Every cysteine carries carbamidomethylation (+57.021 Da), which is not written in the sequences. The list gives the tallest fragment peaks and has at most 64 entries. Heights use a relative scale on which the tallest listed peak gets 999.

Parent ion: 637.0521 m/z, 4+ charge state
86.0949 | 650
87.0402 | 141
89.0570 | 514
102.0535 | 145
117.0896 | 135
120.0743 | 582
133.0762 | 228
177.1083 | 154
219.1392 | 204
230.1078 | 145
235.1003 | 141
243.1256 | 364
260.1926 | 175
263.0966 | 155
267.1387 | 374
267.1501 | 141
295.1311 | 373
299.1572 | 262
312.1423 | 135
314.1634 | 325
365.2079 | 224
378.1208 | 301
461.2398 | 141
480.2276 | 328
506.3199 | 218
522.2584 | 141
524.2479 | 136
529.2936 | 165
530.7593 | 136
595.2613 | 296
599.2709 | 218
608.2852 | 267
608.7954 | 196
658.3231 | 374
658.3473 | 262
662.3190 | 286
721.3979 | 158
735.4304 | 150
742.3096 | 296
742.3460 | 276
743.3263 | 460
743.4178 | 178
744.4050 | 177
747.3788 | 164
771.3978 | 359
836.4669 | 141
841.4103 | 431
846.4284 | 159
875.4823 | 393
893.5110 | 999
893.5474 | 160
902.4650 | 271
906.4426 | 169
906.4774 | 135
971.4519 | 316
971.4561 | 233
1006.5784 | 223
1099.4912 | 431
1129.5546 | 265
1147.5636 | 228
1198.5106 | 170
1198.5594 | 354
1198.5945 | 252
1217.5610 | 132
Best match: AQLHHAIMSASSVIEEVFN(deam)DFAK
Match confidence: about even
Identified fragments: {"Imm-L/I": 86.0949, "y7": 841.4103, "y9": 1099.4912, "b13-H2O++": 658.3231, "y5": 595.2613, "y6": 742.3460, "b8": 902.4650, "b11-H2O": 1129.5546, "b6": 658.3473, "y18-NH3++": 971.4561, "b11": 1147.5636, "b12-H2O++": 608.7954, "Imm-E": 102.0535, "b10-NH3++": 522.2584, "b12-NH3": 1217.5610}

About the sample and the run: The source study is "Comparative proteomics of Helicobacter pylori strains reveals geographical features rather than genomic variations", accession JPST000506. Sample details: organism: Helicobacter pylori. For digestion, trypsin was used.